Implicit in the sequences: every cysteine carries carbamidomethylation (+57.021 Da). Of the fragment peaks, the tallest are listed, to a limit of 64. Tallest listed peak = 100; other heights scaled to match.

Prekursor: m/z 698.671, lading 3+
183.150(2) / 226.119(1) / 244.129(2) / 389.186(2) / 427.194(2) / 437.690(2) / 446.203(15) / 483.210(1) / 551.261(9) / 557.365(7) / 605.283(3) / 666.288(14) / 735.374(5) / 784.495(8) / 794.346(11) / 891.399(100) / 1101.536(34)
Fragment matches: 226.119 = PQ internal, 389.186 = b3, 437.690 = y8-NH3++, 446.203 = y8++, 551.261 = y5, 666.288 = y6, 794.346 = y7, 891.399 = y8, 1101.536 = y10
Proposed sequence: IQM(ox)LSFAGEPLPQN(deam)SSMAR
ID confidence: strong
Formula: C89H144N24O30S2
Monoisotopic mass: 2092.9922 Da
Share of listed intensity explained: 87%
Bond coverage: 6 of 18
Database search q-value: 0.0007
Protein match: Amine oxidase [copper-containing] 3 (AOC3, Q16853)
Location: 605-623

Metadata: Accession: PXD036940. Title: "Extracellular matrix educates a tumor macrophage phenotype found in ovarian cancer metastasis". The sample under study is from Homo sapiens. The sample: clinical group: ovarian cancer metastasis; extract: ECM enrichment, urea solubilization, trypsin digest. Proteins were subjected to digestion with trypsin. Spectra from Q Exactive.